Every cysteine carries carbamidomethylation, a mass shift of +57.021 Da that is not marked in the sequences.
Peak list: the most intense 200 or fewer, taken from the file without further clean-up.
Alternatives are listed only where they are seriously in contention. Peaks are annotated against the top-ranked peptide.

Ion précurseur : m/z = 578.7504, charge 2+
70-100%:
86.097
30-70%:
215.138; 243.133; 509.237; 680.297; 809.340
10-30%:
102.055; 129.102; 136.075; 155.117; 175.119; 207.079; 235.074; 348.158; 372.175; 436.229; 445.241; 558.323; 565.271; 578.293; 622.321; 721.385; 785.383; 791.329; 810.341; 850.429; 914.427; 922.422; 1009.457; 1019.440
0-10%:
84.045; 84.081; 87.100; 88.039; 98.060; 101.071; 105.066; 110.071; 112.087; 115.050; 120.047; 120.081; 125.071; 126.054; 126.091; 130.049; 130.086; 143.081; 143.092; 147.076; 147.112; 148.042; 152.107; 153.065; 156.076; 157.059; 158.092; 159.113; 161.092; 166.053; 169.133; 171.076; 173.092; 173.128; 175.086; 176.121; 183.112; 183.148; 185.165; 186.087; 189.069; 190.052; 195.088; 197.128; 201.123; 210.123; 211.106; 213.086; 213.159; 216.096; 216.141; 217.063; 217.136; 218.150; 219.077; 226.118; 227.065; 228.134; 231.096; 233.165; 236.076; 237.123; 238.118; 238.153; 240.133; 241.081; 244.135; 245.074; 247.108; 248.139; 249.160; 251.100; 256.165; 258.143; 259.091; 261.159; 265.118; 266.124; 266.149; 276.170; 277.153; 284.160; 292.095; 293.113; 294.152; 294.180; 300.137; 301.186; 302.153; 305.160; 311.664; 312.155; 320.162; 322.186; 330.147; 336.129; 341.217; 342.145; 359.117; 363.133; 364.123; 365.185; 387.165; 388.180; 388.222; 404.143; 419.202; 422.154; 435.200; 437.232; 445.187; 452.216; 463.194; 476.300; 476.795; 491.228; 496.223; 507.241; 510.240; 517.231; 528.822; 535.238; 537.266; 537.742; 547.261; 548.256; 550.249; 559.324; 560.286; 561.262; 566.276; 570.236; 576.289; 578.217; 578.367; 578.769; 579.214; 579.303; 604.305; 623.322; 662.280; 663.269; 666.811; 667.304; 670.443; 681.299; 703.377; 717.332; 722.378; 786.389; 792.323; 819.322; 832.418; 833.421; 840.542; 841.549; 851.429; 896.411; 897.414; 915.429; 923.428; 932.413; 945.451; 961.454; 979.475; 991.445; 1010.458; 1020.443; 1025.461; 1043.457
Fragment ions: 175.119: y1, 322.186: y2, 436.229: y3, 565.271: y4, 680.297: y5, 809.340: y6, 922.422: y7, 1009.457: y8, 235.074: b2, 348.158: b3, 158.092: y1-NH3, 305.160: y2-NH3, 419.202: y3-NH3, 547.261: y4-H2O, 663.269: y5-NH3, 791.329: y6-H2O, 991.445: y8-H2O, 496.223: y8-H2O^2, 171.076: b2-CH4SO, 217.063: b2-H2O, 284.160: b3-CH4SO, 330.147: b3-H2O, 120.047: a1, 207.079: a2, 320.162: a3, 570.236: precursor-NH3^2, 359.117: internal DEN, 84.045: imm. E-H2O, 86.097: imm. L/I, 88.039: imm. D, 102.055: imm. E, 112.087: imm. R-NH3, 120.081: imm. F, 87.100: imm. L/I isotope, 176.121: y1 isotope, 236.076: b2 isotope, 437.232: y3 isotope, 566.276: y4 isotope, 681.299: y5 isotope, 810.341: y6 isotope, 923.428: y7 isotope, 1010.458: y8 isotope
Proposed sequence: M(ox)SIEDENFR [secure]
Mods: oxidation on M1
Formula: C47H73N13O19S
Protein match: Zinc finger CCCH domain-containing protein 14 (Zc3h14, Q8BJ05)
Looks chimeric with: LEEYLGSM(ox)AK, 2+, precursor 578.78. Ions: 147.112: y1, 218.150: y2, 243.133: b2, 365.185: y3, 372.175: b3, 452.216: y4, 509.237: y5, 535.238: b4, 622.321: y6, 785.383: y7, 914.427: y8

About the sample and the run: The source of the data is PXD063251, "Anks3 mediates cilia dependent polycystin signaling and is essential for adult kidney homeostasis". Sample: Mus musculus. Sample details: strain: Pkd1 flox/flox; Pax8rtTA; TetOCre; material: primary kidney cell culture; extract: anti-Anks3 immunoprecipitate, 75 kDa gel band. Proteolysis was carried out with trypsin. Spectra from Q Exactive Plus.